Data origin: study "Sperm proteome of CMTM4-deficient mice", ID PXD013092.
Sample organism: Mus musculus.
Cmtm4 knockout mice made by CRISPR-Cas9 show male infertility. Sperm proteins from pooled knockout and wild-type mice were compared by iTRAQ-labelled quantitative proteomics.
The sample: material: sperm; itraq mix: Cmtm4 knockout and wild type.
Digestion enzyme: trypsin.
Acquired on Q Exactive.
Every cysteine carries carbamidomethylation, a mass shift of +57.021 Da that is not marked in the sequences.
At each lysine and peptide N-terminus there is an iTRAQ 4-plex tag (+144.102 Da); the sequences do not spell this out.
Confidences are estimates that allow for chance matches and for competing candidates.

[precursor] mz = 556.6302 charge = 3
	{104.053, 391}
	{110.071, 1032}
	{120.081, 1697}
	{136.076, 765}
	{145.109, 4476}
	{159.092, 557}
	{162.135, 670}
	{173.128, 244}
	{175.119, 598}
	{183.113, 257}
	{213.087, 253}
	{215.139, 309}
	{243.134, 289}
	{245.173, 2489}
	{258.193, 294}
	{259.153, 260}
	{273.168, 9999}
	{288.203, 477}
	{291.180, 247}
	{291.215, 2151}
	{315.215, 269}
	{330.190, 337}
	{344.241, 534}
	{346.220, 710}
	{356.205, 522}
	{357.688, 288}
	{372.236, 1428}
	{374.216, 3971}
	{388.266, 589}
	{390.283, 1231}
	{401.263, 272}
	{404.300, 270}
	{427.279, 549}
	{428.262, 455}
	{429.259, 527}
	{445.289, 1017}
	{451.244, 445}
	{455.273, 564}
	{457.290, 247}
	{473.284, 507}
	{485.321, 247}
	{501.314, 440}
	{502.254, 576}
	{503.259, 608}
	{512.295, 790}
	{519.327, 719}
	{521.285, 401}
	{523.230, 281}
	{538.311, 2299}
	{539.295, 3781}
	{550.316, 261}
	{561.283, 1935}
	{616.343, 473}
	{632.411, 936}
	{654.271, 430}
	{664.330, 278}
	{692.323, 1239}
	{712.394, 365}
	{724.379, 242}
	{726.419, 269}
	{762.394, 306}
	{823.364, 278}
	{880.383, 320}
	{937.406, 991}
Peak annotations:
291.215  y1
390.283  y2
519.327  y3
632.411  y4
315.215  b2
561.283  b4
692.323  b5
823.364  b6
880.383  b7
937.406  b8
501.314  y3-H2O
664.330  a5
104.053  immonium M
145.109  intact tag
Interpretation: GLMDMMGGVLEVK - 0.99
Modified residues: only the fixed ones | Theoretical neutral mass: 1666.8700 Da | Mass error: -0.7 ppm | Explained intensity: 26% | Bonds covered: 10 of 12 | Residues the ladder does not order: G1-L2, M3-D4